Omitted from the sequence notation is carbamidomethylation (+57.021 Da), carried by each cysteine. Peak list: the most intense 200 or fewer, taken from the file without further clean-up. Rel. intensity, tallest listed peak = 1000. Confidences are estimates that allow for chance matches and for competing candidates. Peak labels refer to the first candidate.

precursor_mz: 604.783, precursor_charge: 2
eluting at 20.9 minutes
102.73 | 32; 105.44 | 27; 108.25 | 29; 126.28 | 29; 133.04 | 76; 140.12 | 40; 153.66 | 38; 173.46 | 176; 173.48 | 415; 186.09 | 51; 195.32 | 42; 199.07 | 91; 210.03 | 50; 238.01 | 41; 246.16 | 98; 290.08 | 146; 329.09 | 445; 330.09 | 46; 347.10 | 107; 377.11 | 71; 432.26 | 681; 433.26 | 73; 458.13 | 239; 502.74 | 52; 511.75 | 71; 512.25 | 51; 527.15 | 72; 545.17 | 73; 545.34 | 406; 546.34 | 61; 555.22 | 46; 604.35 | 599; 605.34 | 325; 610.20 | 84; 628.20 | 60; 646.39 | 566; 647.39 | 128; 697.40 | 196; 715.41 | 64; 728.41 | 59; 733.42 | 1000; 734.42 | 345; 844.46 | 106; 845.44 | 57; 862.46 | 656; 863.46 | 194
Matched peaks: y2 +AR = 246.16 | y4 +SV = 432.26 | y5 +I = 545.34 | y6 +T = 646.39 | y7 +S = 733.42 | y8 +E = 862.46 | y9++ +C = 511.75 | b3 +EGC = 347.10 | y7-H2O = 715.41 | y8-H2O = 844.46 | y8-NH3 = 845.44 | y9-H2O++ = 502.74 | b3-H2O = 329.09 | b4-H2O = 458.13 | b5-H2O = 545.17 | internal CE = 290.08 | internal CES = 377.11 | immonium C(cam) = 133.04 | b3-H2O 13C = 330.09 | y4 13C = 433.26 | y9++ 13C = 512.25 | y5 13C = 546.34 | y6 13C = 647.39 | y7 13C = 734.42 | y8 13C = 863.46
First choice: EGCESTISVAR
How sure: 0.99
Runners-up: none
Formula: C47H81N15O20S
Theoretical neutral mass: 1207.5503 Da
Bond coverage: 7 of 10
Protein: Arginase (SJAG_03398, B6K445)
Protein positions: 294-304

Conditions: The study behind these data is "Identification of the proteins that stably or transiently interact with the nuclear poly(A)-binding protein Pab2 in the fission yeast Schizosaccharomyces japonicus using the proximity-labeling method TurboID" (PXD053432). The material is from Schizosaccharomyces japonicus. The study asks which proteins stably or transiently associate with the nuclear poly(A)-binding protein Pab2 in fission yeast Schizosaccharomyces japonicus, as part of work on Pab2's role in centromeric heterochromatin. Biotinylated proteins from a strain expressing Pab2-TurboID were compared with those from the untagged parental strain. Conditions of this sample: material: vegetative cells; genotype: parental strain (untagged); treatment: no bait (parental control); extract: streptavidin enrichment of biotinylated proteins. The sample was digested using trypsin. Spectra were acquired by HCD fragmentation; the instrument was Orbitrap Fusion.